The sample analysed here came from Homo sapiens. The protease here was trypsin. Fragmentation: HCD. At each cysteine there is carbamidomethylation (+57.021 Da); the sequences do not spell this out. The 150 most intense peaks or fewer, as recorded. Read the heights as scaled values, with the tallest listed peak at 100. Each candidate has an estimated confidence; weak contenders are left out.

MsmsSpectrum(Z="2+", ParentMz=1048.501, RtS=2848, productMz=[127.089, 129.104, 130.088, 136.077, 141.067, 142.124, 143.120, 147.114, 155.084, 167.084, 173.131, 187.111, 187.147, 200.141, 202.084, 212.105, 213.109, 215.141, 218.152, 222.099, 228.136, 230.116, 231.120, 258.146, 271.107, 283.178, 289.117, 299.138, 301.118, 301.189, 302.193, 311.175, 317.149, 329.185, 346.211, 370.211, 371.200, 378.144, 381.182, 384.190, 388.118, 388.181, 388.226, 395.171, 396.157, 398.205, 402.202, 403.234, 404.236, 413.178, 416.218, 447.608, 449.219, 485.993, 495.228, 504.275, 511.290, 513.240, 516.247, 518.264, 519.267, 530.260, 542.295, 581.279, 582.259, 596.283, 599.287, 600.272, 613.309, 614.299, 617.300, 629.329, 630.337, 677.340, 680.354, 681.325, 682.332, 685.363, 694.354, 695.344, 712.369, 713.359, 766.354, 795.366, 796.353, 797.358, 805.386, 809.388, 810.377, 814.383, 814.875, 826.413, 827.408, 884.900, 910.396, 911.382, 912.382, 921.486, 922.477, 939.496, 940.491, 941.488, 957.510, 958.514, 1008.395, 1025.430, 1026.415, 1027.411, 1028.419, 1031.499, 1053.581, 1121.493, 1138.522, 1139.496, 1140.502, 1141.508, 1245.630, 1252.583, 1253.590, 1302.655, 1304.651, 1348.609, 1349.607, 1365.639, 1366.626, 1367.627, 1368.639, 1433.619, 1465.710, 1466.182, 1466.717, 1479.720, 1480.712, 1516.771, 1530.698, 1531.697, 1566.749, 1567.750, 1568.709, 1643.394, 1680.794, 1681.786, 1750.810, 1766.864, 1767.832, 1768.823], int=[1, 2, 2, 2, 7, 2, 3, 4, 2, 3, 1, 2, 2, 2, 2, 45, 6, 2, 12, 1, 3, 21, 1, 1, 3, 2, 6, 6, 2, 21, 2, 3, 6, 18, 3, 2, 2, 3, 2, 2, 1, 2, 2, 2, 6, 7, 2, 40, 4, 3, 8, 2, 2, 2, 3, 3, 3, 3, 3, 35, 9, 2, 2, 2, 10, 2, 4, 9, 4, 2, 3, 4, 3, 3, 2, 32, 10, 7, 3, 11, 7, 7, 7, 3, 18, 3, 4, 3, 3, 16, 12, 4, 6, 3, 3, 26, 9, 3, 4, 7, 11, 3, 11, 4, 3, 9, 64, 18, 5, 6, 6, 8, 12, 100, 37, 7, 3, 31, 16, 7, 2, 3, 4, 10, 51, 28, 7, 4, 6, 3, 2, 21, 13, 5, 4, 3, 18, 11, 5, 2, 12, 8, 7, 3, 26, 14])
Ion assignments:
m/z 147.114: y1 +K
m/z 218.152: y2 +A
m/z 346.211: y3 +Q
m/z 403.234: y4 +G
m/z 518.264: y5 +N[Deamidated]
m/z 681.325: y6 +Y
m/z 796.353: y7 +D
m/z 911.382: y8 +D
m/z 1026.415: y9 +D
m/z 1139.496: y10 +L
m/z 1252.583: y11 +I
m/z 1366.626: y12 +N
m/z 1479.720: y13 +L
m/z 1566.749: y14 +S
m/z 1680.794: y15 +N
m/z 1767.832: y16 +S
m/z 230.116: b3 +GTA
m/z 329.185: b4 +V
m/z 416.218: b5 +S
m/z 530.260: b6 +N
m/z 617.300: b7 +S
m/z 957.510: b10 +LNI
m/z 1750.810: b17
m/z 129.104: y1-H2O
m/z 130.088: y1-NH3
m/z 200.141: y2-H2O
m/z 1008.395: y9-H2O
m/z 1121.493: y10-H2O
m/z 1348.609: y12-H2O
m/z 1349.607: y12-NH3
m/z 141.067: b2-H2O
m/z 212.105: b3-H2O
m/z 311.175: b4-H2O
m/z 398.205: b5-H2O
m/z 513.240: b6-NH3
m/z 599.287: b7-H2O
m/z 600.272: b7-NH3
m/z 712.369: b8-H2O
m/z 713.359: b8-NH3
m/z 826.413: b9-H2O
m/z 827.408: b9-NH3
m/z 939.496: b10-H2O
m/z 940.491: b10-NH3
m/z 1053.581: b11-NH3
m/z 301.189: a4
m/z 388.226: a5
m/z 187.111: int. VS
m/z 202.084: int. SN
m/z 228.136: int. LN
m/z 258.146: int. AVS
m/z 271.107: int. SNS-H2O
m/z 289.117: int. SNS
m/z 301.118: int. N[Deamidated]GQ
m/z 402.202: int. SNSL
m/z 136.077: immonium Y
m/z 213.109: b3-H2O isotope
m/z 231.120: b3 isotope
m/z 302.193: a4 isotope
m/z 404.236: y4 isotope
m/z 519.267: y5 isotope
m/z 682.332: y6 isotope
m/z 797.358: y7 isotope
m/z 912.382: y8 isotope
m/z 941.488: b10-NH3 isotope
m/z 958.514: b10 isotope
m/z 1027.411: y9 isotope
m/z 1028.419: y9 2nd isotope
m/z 1140.502: y10 isotope
m/z 1141.508: y10 2nd isotope
m/z 1253.590: y11 isotope
m/z 1367.627: y12 isotope
m/z 1368.639: y12 2nd isotope
m/z 1480.712: y13 isotope
m/z 1567.750: y14 isotope
m/z 1681.786: y15 isotope
m/z 1768.823: y16 isotope
Call: GTAVSNSLNILDDDYN[Deamidated]GQAK
Confidence in the match: firm, 99%
Mods: deamidation on N16 | Calculated mass: 2094.9706 Da | Share of listed intensity explained: 78% | Backbone bonds with an ion: 17 of 19 | Protein: High affinity 3',5'-cyclic-AMP phosphodiesterase 7A (PDE7A, Q13946) | Protein positions: 126-145 | Species: Homo sapiens